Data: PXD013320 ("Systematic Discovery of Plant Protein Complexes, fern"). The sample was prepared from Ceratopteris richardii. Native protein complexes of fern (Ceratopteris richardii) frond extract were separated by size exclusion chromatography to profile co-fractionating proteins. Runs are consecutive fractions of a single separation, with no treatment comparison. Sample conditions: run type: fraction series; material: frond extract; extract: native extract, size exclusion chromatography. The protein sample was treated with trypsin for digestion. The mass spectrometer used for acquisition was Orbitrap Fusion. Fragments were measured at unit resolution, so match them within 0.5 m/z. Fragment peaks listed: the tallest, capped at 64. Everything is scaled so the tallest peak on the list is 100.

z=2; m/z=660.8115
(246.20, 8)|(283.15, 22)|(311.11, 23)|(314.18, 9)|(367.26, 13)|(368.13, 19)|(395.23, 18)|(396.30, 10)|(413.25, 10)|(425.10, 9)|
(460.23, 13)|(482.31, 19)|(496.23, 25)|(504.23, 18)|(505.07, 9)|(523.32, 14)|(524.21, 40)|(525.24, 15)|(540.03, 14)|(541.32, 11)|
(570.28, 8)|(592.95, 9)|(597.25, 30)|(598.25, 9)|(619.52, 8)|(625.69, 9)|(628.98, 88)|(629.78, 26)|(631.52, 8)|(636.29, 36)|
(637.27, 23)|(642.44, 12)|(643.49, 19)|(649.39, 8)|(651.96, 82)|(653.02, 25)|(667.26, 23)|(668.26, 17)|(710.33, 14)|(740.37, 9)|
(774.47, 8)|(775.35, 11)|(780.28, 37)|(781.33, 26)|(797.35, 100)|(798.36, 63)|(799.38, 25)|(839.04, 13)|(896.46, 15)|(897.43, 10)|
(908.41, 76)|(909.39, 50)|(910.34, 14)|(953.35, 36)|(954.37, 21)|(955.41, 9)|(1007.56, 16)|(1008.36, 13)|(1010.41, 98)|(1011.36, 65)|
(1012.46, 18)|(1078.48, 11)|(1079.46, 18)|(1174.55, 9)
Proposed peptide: M[Oxidation]YGGVSLDSFTK (almost certain, 99%)
Mods: oxidation on M1
Bond coverage: 9 of 11
Protein: histidinol dehydrogenase (KP509_29G061700, A0A8T2R976)
Protein positions: 445-456
Species: Ceratopteris richardii
Fragment matches: a2 (283.15) | b2 (311.11) | b3 (368.13) | y3 (395.23) | b4 (425.10) | y4 (482.31) | a5 (496.23) | b5 (524.21) | b5 M+1 (525.24) | y5 (597.25) | y5 M+1 (598.25) | precursor-H2O++ (651.96) | y6 (710.33) | y7 (797.35) | y7 M+1 (798.36) | y8 (896.46) | y8 M+1 (897.43) | b9-H2O (908.41) | b9-H2O M+1 (909.39) | y9 (953.35) | y9 M+1 (954.37) | y10 (1010.41) | y10 M+1 (1011.36) | b11 (1174.55)